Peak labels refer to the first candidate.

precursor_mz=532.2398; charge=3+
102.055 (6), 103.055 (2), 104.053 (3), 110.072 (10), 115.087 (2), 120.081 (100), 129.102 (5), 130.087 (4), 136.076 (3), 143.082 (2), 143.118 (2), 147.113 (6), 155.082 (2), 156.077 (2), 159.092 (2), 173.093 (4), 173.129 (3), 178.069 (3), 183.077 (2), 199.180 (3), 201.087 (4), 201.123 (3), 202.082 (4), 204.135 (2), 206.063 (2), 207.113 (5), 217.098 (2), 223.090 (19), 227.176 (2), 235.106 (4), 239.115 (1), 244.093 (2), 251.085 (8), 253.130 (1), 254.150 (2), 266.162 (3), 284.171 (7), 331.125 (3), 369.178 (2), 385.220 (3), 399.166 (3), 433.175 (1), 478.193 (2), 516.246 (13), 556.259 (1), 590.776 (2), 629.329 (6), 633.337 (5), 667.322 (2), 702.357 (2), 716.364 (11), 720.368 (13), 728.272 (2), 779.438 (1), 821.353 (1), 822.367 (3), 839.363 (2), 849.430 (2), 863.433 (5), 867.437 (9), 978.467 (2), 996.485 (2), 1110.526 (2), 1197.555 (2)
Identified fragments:
102.055  E immonium
110.072  H immonium
120.081  F immonium
129.102  y1-18
130.087  y1-17
147.113  y1
202.082  internal SN
207.113  internal FS-28
217.098  internal FS-18
223.090  a2
235.106  internal FS
239.115  internal TH
244.093  internal NE
251.085  b2
266.162  y2-18
284.171  y2
331.125  internal SNE
385.220  y3
478.193  internal FSNE
633.337  y5
702.357  y6-18
720.368  y6
728.272  b6
849.430  y7-18
867.437  y7
978.467  y8-18
996.485  y8
1110.526  y9
1197.555  y10
Putative peptide: FCFSNEFSTFTHK
How sure: 99%
Alternatives: n/a
Modified residues: none
Monoisotopic mass: 1593.6922 Da
Precursor error: +3.4 ppm
Share of listed intensity explained: 70%
Bond coverage: 10 of 12
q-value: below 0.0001
Measured neutral mass: 1593.698 Da
Residues whose order the peaks leave open: F1-C2, T9-F10

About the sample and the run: Biological source: Mus musculus. Experimental condition: strain: C57BL/10J; extract: SDS lysate, MED FASP LysC and trypsin digest. enzyme=trypsin. Instrument: Q Exactive HF; fragmentation: HCD.